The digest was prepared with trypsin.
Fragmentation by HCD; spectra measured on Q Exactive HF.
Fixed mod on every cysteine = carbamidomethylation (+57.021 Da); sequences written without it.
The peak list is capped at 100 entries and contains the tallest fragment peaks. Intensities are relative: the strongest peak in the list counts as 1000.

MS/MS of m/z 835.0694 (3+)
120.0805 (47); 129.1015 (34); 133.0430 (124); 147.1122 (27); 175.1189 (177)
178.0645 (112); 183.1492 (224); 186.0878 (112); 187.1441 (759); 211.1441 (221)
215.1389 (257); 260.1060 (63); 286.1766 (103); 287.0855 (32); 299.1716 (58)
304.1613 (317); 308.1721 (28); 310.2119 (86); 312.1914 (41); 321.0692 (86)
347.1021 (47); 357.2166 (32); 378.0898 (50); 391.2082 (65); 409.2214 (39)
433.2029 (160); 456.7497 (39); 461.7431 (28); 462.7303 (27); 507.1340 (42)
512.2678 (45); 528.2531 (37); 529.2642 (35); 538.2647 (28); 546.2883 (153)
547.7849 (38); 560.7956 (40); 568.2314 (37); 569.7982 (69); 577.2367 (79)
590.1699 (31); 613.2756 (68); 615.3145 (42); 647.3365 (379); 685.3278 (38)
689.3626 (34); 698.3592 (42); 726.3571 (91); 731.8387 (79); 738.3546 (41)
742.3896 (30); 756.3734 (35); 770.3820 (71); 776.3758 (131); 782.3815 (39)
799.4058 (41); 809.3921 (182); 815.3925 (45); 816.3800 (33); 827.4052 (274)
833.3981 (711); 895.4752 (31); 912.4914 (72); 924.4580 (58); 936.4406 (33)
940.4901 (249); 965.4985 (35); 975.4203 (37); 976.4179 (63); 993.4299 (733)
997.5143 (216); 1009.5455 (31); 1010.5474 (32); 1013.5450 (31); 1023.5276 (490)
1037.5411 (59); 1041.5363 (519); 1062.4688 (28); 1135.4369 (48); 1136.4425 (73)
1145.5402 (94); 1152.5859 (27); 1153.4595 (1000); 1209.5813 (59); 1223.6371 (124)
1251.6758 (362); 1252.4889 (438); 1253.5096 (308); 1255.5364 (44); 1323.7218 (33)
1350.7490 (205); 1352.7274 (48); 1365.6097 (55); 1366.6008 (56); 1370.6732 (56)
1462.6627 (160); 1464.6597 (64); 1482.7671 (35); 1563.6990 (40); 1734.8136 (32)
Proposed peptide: TIAAFEHGLTPIVCCGETLEER
How sure: about even
Other contenders: TLAAFEHGLTPIVCCGETLEER [about even]
These differ only by I and L, which have the same mass.
Measured neutral mass: 2502.186 Da
Ion assignments for the leading candidate: 175.1189 y1; 304.1613 y2; 433.2029 y3; 546.2883 y4; 647.3365 y5; 776.3758 y6; 833.3981 y7; 993.4299 y8; 1153.4595 y9; 577.2367 y9 2+; 1365.6097 y11; 1462.6627 y12; 731.8387 y12 2+; 1563.6990 y13; 215.1389 b2; 286.1766 b3; 357.2166 b4; 770.3820 b7; 827.4052 b8; 940.4901 b9; 1041.5363 b10; 569.7982 b11 2+; 1251.6758 b12; 1350.7490 b13; 529.2642 y4-NH3; 815.3925 y7-H2O; 816.3800 y7-NH3; 975.4203 y8-H2O; 1135.4369 y9-H2O; 1136.4425 y9-NH3; 568.2314 y9-H2O 2+; 615.3145 b6-H2O; 809.3921 b8-H2O; 461.7431 b9-H2O 2+; 1023.5276 b10-H2O; 512.2678 b10-H2O 2+; 560.7956 b11-H2O 2+; 187.1441 a2; 742.3896 a7; 799.4058 a8; 912.4914 a9; 1013.5450 a10; 183.1492 PI-CO internal; 211.1441 PI internal; 260.1060 VC internal; 308.1721 HGL internal; 310.2119 PIV internal; 312.1914 LTP internal; 321.0692 CC internal; 347.1021 CGE internal; 378.0898 CCG internal; 409.2214 HGLT internal; 507.1340 CCGE internal; 120.0805 imm F; 133.0430 imm C(cam)